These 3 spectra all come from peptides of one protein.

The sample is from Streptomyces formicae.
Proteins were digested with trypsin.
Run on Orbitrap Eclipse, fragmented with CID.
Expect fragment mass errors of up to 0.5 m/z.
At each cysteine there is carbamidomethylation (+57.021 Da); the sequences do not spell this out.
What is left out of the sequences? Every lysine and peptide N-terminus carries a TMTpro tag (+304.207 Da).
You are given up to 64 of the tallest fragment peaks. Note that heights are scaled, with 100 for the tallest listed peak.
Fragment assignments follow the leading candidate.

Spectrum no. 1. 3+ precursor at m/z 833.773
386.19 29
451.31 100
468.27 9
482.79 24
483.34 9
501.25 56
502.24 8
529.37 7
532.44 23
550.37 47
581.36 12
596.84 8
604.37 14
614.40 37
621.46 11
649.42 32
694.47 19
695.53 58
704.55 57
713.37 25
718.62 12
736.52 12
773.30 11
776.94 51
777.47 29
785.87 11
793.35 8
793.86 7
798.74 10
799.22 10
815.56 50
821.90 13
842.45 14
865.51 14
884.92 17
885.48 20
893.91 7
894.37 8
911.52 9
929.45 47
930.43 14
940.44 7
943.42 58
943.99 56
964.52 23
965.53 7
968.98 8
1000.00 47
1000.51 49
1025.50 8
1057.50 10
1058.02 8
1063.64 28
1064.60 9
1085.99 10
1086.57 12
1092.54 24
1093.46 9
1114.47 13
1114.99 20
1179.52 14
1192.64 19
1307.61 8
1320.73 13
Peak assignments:
  386.19 y4
  501.25 y5
  614.40 y6
  713.37 y7
  842.45 y8
  929.45 y9
  1092.54 y10
  1179.52 y11
  1307.61 y12
  468.27 b1
  581.36 b2
  694.47 b3
  865.51 b5
  964.52 b6
  1063.64 b7
  1192.64 b8
  596.84 b8^2
  1320.73 b9
  704.55 b10^2
  785.87 b11^2
  893.91 b13^2
  943.42 b14^2
  1000.51 b15^2
  1057.50 b16^2
  1085.99 b17^2
  1114.47 b18^2
  695.53 b10-H2O^2
  776.94 b11-H2O^2
  884.92 b13-H2O^2
  502.24 y5 iso1
  930.43 y9 iso1
  965.53 b6 iso1
  1064.60 b7 iso1
  1093.46 y10 iso1
Candidates, best first: {"YLIGNVVEQSYSEVLDGGPR": "99%"}

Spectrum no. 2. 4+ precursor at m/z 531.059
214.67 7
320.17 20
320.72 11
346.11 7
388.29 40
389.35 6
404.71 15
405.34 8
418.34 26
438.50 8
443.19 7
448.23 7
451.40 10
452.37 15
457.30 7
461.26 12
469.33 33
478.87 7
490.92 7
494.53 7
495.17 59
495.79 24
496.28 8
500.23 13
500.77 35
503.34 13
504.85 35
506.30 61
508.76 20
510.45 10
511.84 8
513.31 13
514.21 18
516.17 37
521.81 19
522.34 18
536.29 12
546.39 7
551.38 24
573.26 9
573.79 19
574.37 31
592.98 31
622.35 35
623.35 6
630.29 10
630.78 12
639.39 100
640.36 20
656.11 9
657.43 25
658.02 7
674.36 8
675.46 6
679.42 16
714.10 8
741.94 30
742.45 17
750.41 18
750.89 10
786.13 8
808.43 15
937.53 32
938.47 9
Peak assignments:
  443.19 y3
  639.39 y5
  320.17 y5^2
  536.29 y6^2
  592.98 y7^2
  657.43 y8^2
  750.41 y10^2
  500.77 y10^3
  786.13 y11^2
  452.37 b1
  551.38 b2
  622.35 b3
  679.42 b4
  808.43 b5
  937.53 b6
  469.33 b6^2
  623.35 b3 iso1
  640.36 y5 iso1
  938.47 b6 iso1
Candidates, best first: {"FVAGEEIKPVHMR": "99%"}

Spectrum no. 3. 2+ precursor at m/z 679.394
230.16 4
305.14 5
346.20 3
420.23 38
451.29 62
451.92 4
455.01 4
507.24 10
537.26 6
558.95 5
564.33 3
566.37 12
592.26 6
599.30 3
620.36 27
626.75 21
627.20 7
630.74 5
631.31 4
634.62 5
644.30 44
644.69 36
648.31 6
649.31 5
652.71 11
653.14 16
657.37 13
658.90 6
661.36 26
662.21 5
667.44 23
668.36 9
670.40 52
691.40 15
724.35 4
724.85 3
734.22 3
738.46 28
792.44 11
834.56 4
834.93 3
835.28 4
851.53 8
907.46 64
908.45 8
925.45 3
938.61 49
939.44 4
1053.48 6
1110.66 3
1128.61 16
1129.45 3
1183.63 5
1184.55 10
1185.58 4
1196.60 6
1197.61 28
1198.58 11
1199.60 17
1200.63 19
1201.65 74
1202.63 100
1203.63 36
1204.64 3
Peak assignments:
  451.29 y1
  566.37 y2
  667.44 y3
  738.46 y4
  851.53 y5
  938.61 y6
  420.23 b1
  507.24 b2
  620.36 b3
  691.40 b4
  792.44 b5
  907.46 b6
  834.56 y5-NH3
  670.40 precursor-H2O^2
  668.36 y3 iso1
  908.45 b6 iso1
  939.44 y6 iso1
Candidates, best first: {"DSIATDK": "99%"}

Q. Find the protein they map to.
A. Radical SAM domain protein (KY5_6968c, A0A291QKE9).

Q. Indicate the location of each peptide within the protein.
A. FVAGEEIKPVHMR (45-57), DSIATDK (89-95), YLIGNVVEQSYSEVLDGGPR (326-345).

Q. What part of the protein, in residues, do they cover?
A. They account for 40 of the protein's 401 residues (10%).